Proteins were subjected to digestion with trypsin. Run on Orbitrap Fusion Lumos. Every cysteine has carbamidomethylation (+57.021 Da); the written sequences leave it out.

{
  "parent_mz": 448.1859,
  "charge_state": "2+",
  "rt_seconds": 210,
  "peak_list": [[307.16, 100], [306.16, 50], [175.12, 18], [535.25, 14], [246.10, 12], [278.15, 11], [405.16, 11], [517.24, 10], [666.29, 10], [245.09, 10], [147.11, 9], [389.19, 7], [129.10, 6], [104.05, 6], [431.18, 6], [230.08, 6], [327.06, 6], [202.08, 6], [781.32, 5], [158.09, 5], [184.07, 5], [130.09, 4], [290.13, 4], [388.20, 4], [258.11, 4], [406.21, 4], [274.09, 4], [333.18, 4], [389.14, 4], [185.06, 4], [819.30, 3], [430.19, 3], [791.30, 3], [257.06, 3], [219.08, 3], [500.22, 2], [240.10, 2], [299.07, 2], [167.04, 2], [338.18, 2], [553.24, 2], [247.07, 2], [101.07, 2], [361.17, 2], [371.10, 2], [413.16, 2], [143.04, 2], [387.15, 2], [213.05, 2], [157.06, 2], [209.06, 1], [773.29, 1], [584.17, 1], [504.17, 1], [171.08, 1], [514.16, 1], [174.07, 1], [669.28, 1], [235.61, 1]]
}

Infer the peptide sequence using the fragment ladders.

Precursor record: m/z 448.1859 | charge 2+ | neutral mass 894.357 Da.

y ions: C-terminus first, starting mass water plus a proton (19.018):
y1 147.11: +128.09 = K
y2 278.15: +131.04 = M
y3 406.21: +128.06 = Q
y4 535.25: +129.04 = E
y5 666.29: +131.04 = M
y6 781.32: +115.03 = D
Step from the last y ion to MH+: 114.04 = N

The matched peptide reads NDMEQMK and has a calculated mass of 894.358 Da.

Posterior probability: 99%
Annotation: y4 535.25 | y2 278.15 | y4-H2O 517.24 | y5 666.29 | y1 147.11 | y1-H2O 129.10 | immonium M 104.05 | b2 230.08 | a2 202.08 | y6 781.32 | y1-NH3 130.09 | y3-H2O 388.20 | y3 406.21 | immonium Q 101.07 | b2-NH3 213.05 | internal DMEQ 504.17